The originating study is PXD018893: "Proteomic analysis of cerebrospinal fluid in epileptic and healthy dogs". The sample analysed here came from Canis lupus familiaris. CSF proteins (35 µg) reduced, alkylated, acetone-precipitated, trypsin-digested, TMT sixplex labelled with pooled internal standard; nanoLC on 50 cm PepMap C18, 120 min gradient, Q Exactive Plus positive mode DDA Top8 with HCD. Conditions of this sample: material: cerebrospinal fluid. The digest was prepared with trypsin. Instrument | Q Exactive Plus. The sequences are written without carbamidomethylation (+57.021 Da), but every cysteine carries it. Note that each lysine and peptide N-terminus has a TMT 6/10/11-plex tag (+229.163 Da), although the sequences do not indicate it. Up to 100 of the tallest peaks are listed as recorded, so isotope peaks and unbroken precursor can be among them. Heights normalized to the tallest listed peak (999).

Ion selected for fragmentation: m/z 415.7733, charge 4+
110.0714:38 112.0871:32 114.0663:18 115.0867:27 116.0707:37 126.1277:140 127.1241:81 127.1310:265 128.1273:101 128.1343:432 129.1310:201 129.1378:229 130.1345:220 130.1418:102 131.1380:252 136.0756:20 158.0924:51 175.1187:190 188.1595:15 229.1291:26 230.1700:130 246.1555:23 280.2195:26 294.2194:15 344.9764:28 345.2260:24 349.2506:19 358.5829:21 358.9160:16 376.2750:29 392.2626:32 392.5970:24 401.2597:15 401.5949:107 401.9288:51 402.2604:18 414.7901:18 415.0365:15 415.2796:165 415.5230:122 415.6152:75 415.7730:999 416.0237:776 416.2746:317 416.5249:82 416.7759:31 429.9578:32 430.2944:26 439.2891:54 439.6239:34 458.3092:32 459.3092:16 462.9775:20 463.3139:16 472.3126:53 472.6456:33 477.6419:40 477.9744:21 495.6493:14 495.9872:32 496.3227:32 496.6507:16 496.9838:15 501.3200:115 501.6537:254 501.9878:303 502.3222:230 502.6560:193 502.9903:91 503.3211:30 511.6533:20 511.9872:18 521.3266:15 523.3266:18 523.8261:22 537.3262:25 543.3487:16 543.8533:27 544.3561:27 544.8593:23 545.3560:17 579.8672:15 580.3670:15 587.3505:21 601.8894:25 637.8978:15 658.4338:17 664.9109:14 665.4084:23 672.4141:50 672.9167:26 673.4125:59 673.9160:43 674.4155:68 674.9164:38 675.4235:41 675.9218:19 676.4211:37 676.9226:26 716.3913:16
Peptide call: KKEELVAR [99%]
Modifications: only the fixed ones | Formula: C66[13C]12H137N16[15N]3O19 | Bond coverage: 7 of 7 | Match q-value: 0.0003
Fragment assignments: 112.0871 immonium R-NH3, 126.1277 reporter, 127.1241 reporter, 127.1310 reporter, 128.1273 reporter, 128.1343 reporter, 129.1310 reporter, 129.1378 reporter, 130.1345 reporter, 130.1418 reporter, 131.1380 reporter, 158.0924 y1-NH3, 175.1187 y1, 229.1291 y2-NH3, 230.1700 intact tag, 246.1555 y2, 294.2194 b1++, 345.2260 y3, 358.5829 b3+++, 358.9160 b3+++ M+1, 401.5949 b4+++, 401.9288 b4+++ M+1, 402.2604 b4+++ M+2, 415.7730 precursor++++, 416.0237 precursor++++ M+1, 416.2746 precursor++++ M+2, 416.5249 precursor++++ M+3, 439.2891 b5+++, 439.6239 b5+++ M+1, 458.3092 y4, 459.3092 y4 M+1, 472.3126 b6+++, 472.6456 b6+++ M+1, 495.9872 b7+++, 496.3227 b7+++ M+1, 537.3262 y7++, 587.3505 y5, 601.8894 b4++, 658.4338 b5++, 716.3913 y6